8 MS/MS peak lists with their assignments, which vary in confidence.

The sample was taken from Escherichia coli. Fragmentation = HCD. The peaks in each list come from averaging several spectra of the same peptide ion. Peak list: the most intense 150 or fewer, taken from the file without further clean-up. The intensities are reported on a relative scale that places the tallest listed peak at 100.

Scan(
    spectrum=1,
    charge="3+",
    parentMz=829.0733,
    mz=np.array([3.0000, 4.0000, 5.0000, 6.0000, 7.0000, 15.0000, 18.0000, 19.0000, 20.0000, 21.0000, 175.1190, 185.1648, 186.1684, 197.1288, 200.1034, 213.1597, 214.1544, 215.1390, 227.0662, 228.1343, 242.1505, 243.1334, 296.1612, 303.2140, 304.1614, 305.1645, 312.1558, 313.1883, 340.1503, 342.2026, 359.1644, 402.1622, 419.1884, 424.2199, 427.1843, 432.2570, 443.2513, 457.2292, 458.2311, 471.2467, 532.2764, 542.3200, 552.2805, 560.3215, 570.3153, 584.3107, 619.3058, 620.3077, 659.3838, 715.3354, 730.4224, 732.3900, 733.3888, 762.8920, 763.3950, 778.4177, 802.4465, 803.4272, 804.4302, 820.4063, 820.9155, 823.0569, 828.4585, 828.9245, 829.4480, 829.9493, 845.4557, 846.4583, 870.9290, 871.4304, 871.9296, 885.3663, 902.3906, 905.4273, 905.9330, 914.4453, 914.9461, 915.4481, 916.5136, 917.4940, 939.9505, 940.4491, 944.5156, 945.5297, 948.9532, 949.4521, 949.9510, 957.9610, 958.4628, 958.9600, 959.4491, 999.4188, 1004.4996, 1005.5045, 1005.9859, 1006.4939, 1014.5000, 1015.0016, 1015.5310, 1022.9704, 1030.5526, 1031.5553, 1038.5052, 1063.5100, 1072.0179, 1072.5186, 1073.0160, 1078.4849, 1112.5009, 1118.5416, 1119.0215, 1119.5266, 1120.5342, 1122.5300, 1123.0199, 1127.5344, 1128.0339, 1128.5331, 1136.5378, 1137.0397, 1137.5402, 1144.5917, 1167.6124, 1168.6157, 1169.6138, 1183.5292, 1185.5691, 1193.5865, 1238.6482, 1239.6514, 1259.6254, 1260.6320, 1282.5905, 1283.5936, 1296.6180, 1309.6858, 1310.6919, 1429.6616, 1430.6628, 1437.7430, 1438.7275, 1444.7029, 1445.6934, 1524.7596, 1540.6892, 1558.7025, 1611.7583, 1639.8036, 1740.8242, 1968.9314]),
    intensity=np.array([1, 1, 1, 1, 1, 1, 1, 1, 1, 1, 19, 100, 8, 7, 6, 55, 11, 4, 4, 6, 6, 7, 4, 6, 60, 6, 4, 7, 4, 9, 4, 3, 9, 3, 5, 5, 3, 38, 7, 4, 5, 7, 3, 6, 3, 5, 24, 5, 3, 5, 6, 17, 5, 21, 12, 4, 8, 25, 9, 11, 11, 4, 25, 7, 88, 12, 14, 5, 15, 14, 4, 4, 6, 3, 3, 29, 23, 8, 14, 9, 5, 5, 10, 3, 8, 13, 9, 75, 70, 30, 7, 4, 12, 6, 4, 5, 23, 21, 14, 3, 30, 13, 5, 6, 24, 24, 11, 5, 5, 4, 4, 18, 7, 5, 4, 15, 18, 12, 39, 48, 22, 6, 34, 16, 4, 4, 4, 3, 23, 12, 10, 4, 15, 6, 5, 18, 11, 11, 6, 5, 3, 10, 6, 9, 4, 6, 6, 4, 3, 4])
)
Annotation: 175.1190 y1+, 304.1614 y2+, 419.1884 y3+, 532.2764 y4+, 619.3058 y5+, 732.3900 y6+, 803.4272 y7+, 916.5136 y8+, 1030.5526 y9+, 1167.6124 y10+, 584.3107 y10++, 1238.6482 y11+, 1309.6858 y12+, 1438.7275 y13+, 715.3354 y20+++, 213.1597 b2+, 342.2026 b3+, 457.2292 b4+, 570.3153 b5+, 402.1622 y3-NH3+, 949.4521 y18-H2O++, 1005.9859 y19-H2O++, 1063.5100 y20-H2O++, 185.1648 a2+, 542.3200 a5+, 215.1390 internal-IE-CO, 228.1343 internal-NL, 243.1334 internal-IE, 471.2467 internal-IEDI, 186.1684 a2+ iso1, 305.1645 y2+ iso1, 458.2311 b4+ iso1, 620.3077 y5+ iso1, 733.3888 y6+ iso1, 804.4302 y7+ iso1, 949.9510 y18-H2O++ iso1, 1006.4939 y19-H2O++ iso1, 1031.5553 y9+ iso1, 1168.6157 y10+ iso1, 1169.6138 y10+ iso2, 1239.6514 y11+ iso1, 1310.6919 y12+ iso1
Candidate sequences:
1) VIEDISSTDSQ(+0.98)AAHNLALSIDER: 99%

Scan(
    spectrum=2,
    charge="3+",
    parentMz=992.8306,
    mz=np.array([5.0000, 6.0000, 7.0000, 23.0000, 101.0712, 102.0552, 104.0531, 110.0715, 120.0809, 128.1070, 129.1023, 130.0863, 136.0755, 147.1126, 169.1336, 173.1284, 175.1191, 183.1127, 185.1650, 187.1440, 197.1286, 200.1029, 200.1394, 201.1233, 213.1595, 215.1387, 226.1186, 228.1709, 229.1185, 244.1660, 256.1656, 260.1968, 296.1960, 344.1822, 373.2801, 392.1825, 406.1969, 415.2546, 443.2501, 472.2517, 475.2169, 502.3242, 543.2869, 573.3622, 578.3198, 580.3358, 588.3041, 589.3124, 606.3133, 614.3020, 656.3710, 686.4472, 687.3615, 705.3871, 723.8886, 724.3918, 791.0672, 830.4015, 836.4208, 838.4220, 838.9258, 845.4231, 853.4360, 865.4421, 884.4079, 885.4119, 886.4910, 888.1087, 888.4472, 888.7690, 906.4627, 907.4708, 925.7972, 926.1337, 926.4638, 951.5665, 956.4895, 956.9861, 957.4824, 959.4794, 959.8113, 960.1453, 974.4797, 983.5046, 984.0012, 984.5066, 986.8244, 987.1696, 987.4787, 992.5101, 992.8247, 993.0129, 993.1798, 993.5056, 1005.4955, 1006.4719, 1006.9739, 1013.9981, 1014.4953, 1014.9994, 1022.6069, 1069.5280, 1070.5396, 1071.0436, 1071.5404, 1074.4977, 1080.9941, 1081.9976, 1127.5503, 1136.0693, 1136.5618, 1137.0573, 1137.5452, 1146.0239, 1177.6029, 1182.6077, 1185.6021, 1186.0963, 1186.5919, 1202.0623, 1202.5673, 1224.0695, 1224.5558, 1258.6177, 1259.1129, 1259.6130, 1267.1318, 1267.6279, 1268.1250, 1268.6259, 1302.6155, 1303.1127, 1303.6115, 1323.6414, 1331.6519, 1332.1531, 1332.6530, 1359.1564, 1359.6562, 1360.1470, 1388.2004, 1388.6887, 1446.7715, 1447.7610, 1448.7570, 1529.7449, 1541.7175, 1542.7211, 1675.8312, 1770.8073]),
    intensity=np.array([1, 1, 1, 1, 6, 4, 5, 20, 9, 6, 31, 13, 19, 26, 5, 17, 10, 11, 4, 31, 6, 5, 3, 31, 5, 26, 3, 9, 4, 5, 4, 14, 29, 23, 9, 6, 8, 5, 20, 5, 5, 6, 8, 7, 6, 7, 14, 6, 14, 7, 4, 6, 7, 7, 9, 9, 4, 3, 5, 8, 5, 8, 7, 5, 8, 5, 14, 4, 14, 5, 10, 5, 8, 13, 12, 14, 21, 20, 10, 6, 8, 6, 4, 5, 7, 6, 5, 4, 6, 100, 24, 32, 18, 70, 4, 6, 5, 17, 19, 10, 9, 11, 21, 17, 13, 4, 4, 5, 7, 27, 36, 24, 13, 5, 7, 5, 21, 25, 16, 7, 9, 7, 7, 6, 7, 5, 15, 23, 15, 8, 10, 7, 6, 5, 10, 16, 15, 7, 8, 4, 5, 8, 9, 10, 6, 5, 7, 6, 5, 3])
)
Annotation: 147.1126 y1+, 260.1968 y2+, 373.2801 y3+, 187.1440 y3++, 502.3242 y4+, 573.3622 y5+, 686.4472 y6+, 951.5665 y8+, 1022.6069 y9+, 580.3358 y10++, 1446.7715 y13+, 723.8886 y13++, 888.4472 y16++, 926.1337 y24+++, 959.8113 y25+++, 201.1233 b2+, 443.2501 b4+, 606.3133 b5+, 705.3871 b6+, 836.4208 b7+, 1081.9976 b19++, 1146.0239 b20++, 1302.6155 b23++, 1359.1564 b24++, 129.1023 y1-H2O+, 130.0863 y1-NH3+, 830.4015 y15-NH3++, 1005.4955 y18-H2O++, 1127.5503 y20-H2O++, 1258.6177 y22-H2O++, 1323.6414 y23-NH3++, 183.1127 b2-H2O+, 296.1960 b3-H2O+, 588.3041 b5-H2O+, 687.3615 b6-H2O+, 173.1284 a2+, 415.2546 a4+, 578.3198 a5+, 986.8244 prec-H2O+++, 992.8247 prec+++, 197.1286 internal-TI-H2O, 215.1387 internal-TI, 229.1185 internal-LD, 344.1822 internal-TIE, 392.1825 internal-EYV, 406.1969 internal-IEY, 101.0712 immonium Q, 102.0552 immonium E, 104.0531 immonium M, 110.0715 immonium H, 136.0755 immonium Y, 589.3124 b5-H2O+ iso1, 724.3918 y13++ iso1, 926.4638 y24+++ iso1, 960.1453 y25+++ iso1, 987.1696 prec-H2O+++ iso1, 1259.1129 y22-H2O++ iso1, 1259.6130 y22-H2O++ iso2, 1303.1127 b23++ iso1, 1303.6115 b23++ iso2, 1359.6562 b24++ iso1, 1360.1470 b24++ iso2, 1447.7610 y13+ iso1, 1448.7570 y13+ iso2
Candidate sequences:
1) VTIEYVMLDHVN(+0.98)DGTEHAHQLAELLK: 99%

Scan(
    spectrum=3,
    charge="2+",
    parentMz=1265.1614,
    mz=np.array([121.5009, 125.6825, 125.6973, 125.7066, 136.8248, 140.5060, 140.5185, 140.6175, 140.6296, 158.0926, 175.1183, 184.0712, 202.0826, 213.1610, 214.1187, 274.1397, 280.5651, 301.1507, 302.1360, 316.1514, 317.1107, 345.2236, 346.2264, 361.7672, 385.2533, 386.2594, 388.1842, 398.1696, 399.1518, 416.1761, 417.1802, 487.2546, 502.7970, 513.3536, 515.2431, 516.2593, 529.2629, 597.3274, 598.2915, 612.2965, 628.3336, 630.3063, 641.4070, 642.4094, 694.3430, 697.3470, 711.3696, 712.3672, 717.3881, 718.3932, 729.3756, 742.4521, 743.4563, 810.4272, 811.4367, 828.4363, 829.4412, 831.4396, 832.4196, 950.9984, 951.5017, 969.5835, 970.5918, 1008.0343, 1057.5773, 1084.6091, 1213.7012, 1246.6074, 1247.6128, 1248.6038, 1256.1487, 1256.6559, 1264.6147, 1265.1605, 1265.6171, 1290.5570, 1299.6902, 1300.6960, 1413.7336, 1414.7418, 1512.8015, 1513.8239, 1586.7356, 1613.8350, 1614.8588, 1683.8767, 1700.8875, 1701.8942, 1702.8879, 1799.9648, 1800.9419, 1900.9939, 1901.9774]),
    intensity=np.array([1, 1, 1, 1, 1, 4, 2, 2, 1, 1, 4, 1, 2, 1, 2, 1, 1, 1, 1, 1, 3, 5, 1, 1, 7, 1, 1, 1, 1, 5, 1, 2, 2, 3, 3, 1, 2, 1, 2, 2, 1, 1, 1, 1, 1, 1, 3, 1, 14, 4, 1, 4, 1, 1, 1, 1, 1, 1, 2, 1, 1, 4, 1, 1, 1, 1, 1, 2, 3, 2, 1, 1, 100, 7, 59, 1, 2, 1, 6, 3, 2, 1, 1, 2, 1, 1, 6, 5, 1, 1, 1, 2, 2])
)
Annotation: 175.1183 y1+, 385.2533 y3+, 513.3536 y4+, 641.4070 y5+, 742.4521 y6+, 969.5835 y8+, 1084.6091 y9+, 1299.6902 y11+, 1513.8239 y13+, 1614.8588 y14+, 1800.9419 y16+, 1901.9774 y17+, 1008.0343 y18++, 1057.5773 y19++, 214.1187 b2+, 301.1507 b3+, 416.1761 b4+, 515.2431 b5+, 628.3336 b6+, 729.3756 b7+, 828.4363 b8+, 158.0926 y1-NH3+, 1683.8767 y15-H2O+, 398.1696 b4-H2O+, 399.1518 b4-NH3+, 711.3696 b7-H2O+, 810.4272 b8-H2O+, 388.1842 a4+, 487.2546 a5+, 1256.1487 prec-H2O++, 1265.1605 prec++, 302.1360 internal-SDV, 316.1514 internal-TVN(+0.98), 317.1107 internal-NSD, 386.2594 y3+ iso1, 417.1802 b4+ iso1, 642.4094 y5+ iso1, 712.3672 b7-H2O+ iso1, 743.4563 y6+ iso1, 811.4367 b8-H2O+ iso1, 829.4412 b8+ iso1, 970.5918 y8+ iso1, 1256.6559 prec-H2O++ iso1, 1300.6960 y11+ iso1
Candidate sequences:
1) VNSDVLTVSTVN(+0.98)SQDQVTQKPLR: 99%

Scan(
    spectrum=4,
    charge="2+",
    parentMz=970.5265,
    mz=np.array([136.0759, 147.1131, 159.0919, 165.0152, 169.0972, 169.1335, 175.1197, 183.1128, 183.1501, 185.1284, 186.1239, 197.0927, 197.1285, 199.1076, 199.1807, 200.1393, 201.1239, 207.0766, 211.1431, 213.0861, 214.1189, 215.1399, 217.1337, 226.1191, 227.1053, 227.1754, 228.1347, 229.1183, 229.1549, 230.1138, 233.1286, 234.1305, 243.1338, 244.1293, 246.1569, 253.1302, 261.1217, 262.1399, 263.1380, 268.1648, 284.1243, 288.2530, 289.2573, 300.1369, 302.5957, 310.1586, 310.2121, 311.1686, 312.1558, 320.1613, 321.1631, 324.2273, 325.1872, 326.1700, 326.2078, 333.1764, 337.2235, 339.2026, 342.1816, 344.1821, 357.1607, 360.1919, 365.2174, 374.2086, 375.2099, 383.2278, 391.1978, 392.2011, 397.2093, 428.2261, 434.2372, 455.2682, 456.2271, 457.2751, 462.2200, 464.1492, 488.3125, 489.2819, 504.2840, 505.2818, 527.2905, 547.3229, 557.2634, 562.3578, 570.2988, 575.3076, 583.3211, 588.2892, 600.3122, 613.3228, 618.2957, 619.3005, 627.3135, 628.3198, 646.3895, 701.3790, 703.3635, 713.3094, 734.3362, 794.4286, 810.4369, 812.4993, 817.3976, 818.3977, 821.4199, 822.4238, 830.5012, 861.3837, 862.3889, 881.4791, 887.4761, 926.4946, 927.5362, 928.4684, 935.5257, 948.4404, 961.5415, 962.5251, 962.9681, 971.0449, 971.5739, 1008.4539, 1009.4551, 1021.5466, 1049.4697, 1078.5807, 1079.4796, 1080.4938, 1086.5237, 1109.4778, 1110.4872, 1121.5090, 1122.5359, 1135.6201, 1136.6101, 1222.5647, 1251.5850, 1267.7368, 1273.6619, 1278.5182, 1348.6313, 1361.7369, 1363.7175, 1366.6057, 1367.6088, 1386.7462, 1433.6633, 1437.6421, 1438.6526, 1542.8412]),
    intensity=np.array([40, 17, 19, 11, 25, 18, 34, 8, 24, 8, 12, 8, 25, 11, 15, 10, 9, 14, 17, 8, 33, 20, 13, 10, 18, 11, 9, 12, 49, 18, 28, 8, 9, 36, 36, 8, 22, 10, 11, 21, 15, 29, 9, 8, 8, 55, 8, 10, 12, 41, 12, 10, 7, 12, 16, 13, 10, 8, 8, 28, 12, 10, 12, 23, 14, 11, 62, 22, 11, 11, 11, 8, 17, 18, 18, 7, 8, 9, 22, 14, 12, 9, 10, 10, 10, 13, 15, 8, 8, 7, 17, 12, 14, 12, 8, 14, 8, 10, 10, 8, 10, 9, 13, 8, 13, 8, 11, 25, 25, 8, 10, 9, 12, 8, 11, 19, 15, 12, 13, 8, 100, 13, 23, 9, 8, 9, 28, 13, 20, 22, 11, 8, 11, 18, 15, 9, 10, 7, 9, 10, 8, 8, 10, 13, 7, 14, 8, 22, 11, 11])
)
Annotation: 147.1131 y1+, 588.2892 y4+, 197.1285 b2+, 268.1648 b3+, 456.2271 b5+, 169.1335 a2+, 428.2261 a5+, 136.0759 immonium Y
Candidate sequences:
1) VPAMGVIDMLVLLFMYK: 90%

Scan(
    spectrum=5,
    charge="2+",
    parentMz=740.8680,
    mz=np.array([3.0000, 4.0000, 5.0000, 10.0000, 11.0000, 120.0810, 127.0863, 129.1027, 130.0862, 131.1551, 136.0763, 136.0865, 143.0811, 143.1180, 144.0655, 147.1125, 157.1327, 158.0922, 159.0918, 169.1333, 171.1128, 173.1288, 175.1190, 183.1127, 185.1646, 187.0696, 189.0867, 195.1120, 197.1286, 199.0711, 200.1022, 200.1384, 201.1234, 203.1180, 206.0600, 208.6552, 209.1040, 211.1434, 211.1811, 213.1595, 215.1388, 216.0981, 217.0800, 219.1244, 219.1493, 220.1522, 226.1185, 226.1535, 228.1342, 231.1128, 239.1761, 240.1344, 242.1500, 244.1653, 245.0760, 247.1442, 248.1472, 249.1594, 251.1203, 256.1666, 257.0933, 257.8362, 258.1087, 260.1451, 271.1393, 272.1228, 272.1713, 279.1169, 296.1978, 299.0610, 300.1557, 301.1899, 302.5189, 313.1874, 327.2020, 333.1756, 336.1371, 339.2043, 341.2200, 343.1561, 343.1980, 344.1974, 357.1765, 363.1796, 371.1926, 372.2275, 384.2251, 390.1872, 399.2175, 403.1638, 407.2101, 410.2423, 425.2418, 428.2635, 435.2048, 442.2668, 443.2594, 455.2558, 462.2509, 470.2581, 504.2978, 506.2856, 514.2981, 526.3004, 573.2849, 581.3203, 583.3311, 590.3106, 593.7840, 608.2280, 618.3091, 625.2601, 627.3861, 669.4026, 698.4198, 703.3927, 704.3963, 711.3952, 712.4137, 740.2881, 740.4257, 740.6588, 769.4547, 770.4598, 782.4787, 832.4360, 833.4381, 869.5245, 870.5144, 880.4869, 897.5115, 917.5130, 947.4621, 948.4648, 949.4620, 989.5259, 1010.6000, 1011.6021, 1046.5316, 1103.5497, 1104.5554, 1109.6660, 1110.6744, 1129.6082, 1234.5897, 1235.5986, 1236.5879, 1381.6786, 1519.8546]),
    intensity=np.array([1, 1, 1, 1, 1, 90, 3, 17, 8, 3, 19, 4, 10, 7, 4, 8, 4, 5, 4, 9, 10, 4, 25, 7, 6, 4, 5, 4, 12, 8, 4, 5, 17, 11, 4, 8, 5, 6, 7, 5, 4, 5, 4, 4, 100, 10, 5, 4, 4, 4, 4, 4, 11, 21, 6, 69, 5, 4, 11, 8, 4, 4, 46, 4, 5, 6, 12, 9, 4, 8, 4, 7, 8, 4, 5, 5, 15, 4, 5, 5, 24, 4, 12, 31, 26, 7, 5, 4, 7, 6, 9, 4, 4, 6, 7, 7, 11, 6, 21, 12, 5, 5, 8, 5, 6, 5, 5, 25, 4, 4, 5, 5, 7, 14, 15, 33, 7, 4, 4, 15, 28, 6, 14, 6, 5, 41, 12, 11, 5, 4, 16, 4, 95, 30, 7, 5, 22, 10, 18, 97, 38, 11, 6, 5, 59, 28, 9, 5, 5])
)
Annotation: 175.1190 y1+, 363.1796 y3+, 462.2509 y4+, 590.3106 y5+, 703.3927 y6+, 832.4360 y7+, 947.4621 y8+, 1046.5316 y9+, 1103.5497 y10+, 1234.5897 y11+, 1381.6786 y12+, 247.1442 b2+, 435.2048 b4+, 158.0922 y1-NH3+, 573.2849 y5-NH3+, 219.1493 a2+, 407.2101 a4+, 200.1384 internal-QV-CO, 217.0800 internal-DE-CO, 228.1342 internal-QV, 242.1500 internal-LQ, 245.0760 internal-DE, 251.1203 internal-FM-CO, 272.1228 internal-GVD, 279.1169 internal-FM, 336.1371 internal-FMG, 341.2200 internal-LQV, 371.1926 internal-ELQ, 403.1638 internal-MGVD, 470.2581 internal-ELQV, 120.0810 immonium F, 220.1522 a2+ iso1, 248.1472 b2+ iso1, 704.3963 y6+ iso1, 833.4381 y7+ iso1, 948.4648 y8+ iso1, 949.4620 y8+ iso2, 1104.5554 y10+ iso1, 1235.5986 y11+ iso1, 1236.5879 y11+ iso2
Candidate sequences:
1) VFMGVDELQVGMR: 99%

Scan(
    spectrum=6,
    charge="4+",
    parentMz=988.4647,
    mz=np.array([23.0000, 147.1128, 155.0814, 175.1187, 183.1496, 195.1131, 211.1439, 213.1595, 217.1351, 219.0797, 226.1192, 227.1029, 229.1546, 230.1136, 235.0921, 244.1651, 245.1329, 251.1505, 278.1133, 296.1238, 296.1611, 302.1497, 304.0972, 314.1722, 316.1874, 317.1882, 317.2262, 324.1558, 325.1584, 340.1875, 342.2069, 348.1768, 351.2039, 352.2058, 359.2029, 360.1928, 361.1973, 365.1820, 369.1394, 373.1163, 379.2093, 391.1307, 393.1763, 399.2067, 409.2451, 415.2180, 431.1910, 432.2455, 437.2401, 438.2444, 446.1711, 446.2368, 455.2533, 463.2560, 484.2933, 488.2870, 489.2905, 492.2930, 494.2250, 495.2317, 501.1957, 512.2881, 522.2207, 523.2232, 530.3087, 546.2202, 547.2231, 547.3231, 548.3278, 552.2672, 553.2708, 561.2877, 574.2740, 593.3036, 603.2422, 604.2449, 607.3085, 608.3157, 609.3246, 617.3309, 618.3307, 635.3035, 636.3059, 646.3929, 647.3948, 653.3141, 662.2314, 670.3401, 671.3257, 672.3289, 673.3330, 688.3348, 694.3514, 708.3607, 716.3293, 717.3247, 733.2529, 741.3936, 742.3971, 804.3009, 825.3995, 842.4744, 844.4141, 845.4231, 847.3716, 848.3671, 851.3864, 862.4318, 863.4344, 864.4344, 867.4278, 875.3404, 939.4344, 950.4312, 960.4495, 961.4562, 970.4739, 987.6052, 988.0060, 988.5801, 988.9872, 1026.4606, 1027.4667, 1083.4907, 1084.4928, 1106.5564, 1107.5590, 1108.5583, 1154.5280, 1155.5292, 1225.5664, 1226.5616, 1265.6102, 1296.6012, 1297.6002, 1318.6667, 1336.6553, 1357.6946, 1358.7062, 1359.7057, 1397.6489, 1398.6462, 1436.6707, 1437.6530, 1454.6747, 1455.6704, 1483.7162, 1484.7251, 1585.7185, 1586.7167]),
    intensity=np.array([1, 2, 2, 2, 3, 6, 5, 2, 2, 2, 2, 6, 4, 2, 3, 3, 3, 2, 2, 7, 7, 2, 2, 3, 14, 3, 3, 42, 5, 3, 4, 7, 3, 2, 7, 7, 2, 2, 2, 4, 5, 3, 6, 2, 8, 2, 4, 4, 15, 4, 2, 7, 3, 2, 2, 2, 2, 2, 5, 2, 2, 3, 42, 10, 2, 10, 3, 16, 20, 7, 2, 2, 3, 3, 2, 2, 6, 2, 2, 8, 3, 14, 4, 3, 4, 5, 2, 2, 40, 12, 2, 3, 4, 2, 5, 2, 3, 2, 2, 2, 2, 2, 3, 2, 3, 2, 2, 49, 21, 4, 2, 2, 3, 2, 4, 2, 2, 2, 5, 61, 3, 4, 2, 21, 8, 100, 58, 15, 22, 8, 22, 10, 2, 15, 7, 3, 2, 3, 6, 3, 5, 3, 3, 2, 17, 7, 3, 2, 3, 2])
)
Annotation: 175.1187 y1+, 359.2029 y3+, 446.2368 y4+, 593.3036 y5+, 694.3514 y6+, 825.3995 y7+, 939.4344 y8+, 1026.4606 y9+, 1083.4907 y10+, 1154.5280 y11+, 1225.5664 y12+, 1296.6012 y13+, 1397.6489 y14+, 1454.6747 y15+, 1436.6707 y15-H2O+, 1437.6530 y15-NH3+, 1027.4667 y9+ iso1, 1084.4928 y10+ iso1, 1155.5292 y11+ iso1, 1226.5616 y12+ iso1, 1297.6002 y13+ iso1, 1398.6462 y14+ iso1, 1455.6704 y15+ iso1
Candidate sequences:
1) VNWWVQPSVIRTFSSRGDM(+15.99)SM(+15.99)GTAAAGSNMTFSPSR: 75%
2) VNW(+15.99)WVQPSVIRTFSSRGDM(+15.99)SMGTAAAGSNMTFSPSR: 5%
3) VNWW(+15.99)VQPSVIRTFSSRGDM(+15.99)SMGTAAAGSNMTFSPSR: 5%
Positional isomers that this scan does not fully resolve.

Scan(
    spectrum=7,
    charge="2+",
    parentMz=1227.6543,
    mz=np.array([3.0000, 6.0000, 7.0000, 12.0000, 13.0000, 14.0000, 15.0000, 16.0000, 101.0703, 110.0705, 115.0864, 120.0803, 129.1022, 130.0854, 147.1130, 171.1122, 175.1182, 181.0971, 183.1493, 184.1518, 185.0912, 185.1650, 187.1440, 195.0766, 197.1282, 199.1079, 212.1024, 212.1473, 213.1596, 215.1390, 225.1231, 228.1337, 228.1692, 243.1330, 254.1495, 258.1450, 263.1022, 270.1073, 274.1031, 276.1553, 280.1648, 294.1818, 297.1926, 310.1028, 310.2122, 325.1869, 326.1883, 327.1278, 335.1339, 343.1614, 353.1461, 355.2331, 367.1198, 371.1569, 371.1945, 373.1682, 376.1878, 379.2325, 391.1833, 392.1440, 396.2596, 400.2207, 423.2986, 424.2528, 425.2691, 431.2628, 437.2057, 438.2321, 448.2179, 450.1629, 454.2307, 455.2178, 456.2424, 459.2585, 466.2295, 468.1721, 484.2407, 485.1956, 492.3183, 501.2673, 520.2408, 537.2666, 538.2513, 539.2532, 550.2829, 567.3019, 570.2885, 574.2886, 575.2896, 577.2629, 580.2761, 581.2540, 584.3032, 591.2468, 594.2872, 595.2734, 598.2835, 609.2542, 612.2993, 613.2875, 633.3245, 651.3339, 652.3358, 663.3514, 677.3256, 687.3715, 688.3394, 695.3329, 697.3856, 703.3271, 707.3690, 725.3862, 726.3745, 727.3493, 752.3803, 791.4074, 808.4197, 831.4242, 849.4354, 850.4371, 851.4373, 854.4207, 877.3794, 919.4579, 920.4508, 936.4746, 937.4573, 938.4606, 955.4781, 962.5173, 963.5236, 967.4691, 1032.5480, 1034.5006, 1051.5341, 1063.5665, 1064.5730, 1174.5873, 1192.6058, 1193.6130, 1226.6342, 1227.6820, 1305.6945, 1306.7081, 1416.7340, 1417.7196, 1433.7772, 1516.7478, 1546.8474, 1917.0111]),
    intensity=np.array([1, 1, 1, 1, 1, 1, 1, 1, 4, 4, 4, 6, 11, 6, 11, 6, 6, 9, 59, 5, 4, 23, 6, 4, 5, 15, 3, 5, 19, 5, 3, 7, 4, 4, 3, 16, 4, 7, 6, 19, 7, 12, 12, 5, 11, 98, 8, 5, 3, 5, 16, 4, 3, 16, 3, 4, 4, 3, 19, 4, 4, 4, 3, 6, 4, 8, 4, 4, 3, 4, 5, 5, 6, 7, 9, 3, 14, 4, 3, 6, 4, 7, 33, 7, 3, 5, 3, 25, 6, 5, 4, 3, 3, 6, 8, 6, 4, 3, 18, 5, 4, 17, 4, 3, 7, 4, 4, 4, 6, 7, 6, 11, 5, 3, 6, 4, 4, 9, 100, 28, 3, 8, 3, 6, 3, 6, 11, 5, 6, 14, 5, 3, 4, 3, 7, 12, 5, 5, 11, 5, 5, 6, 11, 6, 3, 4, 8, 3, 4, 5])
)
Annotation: 147.1130 y1+, 276.1553 y2+, 391.1833 y3+, 538.2513 y4+, 651.3339 y5+, 752.3803 y6+, 849.4354 y7+, 962.5173 y8+, 1063.5665 y9+, 1192.6058 y10+, 1305.6945 y11+, 1546.8474 y13+, 213.1596 b2+, 310.2122 b3+, 423.2986 b4+, 129.1022 y1-H2O+, 130.0854 y1-NH3+, 258.1450 y2-H2O+, 373.1682 y3-H2O+, 520.2408 y4-H2O+, 633.3245 y5-H2O+, 831.4242 y7-H2O+, 1174.5873 y10-H2O+, 1416.7340 y12-NH3+, 185.1650 a2+, 270.1073 internal-PDG, 274.1031 internal-DGT, 355.2331 internal-LQL, 371.1569 internal-PDGT, 371.1945 internal-QLE, 376.1878 internal-LFD, 392.1440 internal-FDE, 400.2207 internal-GTLQ, 425.2691 internal-LPTL, 459.2585 internal-PTLF, 484.2407 internal-PDGTL, 574.2886 internal-PTLFD, 595.2734 internal-PLN(+0.98)PDG, 612.2993 internal-PDGTLQ, 703.3271 internal-PTLFDE, 101.0703 immonium Q, 120.0803 immonium F, 539.2532 y4+ iso1, 575.2896 internal-PTLFD iso1, 652.3358 y5+ iso1, 850.4371 y7+ iso1, 851.4373 y7+ iso2, 963.5236 y8+ iso1, 1064.5730 y9+ iso1, 1193.6130 y10+ iso1, 1306.7081 y11+ iso1, 1417.7196 y12-NH3+ iso1
Candidate sequences:
1) VIPLN(+0.98)PDGTLQLETLPTLFDEK: 99%

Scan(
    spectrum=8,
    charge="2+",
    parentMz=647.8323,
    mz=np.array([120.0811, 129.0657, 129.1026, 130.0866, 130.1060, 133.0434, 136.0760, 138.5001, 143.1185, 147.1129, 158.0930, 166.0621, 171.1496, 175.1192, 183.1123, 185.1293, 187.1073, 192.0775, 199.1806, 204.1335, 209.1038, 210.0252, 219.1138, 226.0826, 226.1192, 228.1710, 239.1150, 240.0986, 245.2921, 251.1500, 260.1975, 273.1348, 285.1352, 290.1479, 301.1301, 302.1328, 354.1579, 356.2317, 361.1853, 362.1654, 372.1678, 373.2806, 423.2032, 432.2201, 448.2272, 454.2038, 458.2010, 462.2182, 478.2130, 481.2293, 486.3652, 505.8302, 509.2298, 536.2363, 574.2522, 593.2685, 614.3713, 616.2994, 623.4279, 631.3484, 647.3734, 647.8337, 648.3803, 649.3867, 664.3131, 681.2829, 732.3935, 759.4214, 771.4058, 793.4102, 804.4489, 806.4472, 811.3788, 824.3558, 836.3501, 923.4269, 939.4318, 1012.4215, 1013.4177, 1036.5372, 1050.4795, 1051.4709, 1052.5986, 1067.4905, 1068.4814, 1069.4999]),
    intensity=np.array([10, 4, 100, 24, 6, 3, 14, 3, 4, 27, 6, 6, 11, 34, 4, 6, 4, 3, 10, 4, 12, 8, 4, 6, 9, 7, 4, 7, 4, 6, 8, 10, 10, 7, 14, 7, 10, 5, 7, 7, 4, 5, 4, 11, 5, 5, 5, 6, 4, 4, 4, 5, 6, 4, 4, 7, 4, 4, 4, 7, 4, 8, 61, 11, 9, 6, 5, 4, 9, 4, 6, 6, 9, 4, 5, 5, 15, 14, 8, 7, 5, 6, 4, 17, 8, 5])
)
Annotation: 175.1192 y1+, 361.1853 y3+, 593.2685 y5+, 664.3131 y6+, 811.3788 y7+, 939.4318 y8+, 1067.4905 y9+, 228.1710 b2+, 356.2317 b3+, 631.3484 b5+, 158.0930 y1-NH3+, 1050.4795 y9-NH3+, 647.8337 prec++, 120.0811 immonium F, 1051.4709 y9-NH3+ iso1, 1068.4814 y9+ iso1, 1069.4999 y9+ iso2
Candidate sequences:
1) VKQQFATMGER: 99%